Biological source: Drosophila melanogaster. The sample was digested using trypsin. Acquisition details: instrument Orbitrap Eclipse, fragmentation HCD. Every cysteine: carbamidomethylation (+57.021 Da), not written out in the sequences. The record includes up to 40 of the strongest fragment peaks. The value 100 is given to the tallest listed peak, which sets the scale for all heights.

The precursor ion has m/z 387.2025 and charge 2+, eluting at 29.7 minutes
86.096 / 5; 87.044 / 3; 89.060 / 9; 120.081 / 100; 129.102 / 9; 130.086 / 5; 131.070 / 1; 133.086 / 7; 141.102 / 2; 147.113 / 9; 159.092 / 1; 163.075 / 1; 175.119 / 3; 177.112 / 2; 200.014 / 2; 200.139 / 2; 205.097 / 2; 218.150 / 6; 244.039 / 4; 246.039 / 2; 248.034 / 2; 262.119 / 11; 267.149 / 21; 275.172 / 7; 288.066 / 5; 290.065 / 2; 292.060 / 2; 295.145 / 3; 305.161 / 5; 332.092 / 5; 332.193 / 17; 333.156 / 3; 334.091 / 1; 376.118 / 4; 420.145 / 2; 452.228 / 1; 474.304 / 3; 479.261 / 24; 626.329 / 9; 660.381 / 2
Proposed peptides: {"FFFGGAK": "99%"}
Modifications: none
Elemental formula: C40H52N8O8
Monoisotopic mass: 772.3908 Da
Precursor mass error: -0.5 ppm
Neutral mass: 772.390 Da
Order taken from the database: none
Ion assignments:
  120.081 imm(F)
  479.261 y5
  267.149 a2
  332.193 y4
  262.119 int(FGG)
  129.102 y1-H2O
  147.113 y1
  626.329 y6
  275.172 y3
  218.150 y2
  130.086 y1-NH3
  333.156 int(FGGA)
  295.145 b2
  205.097 int(FG)
  200.139 y2-H2O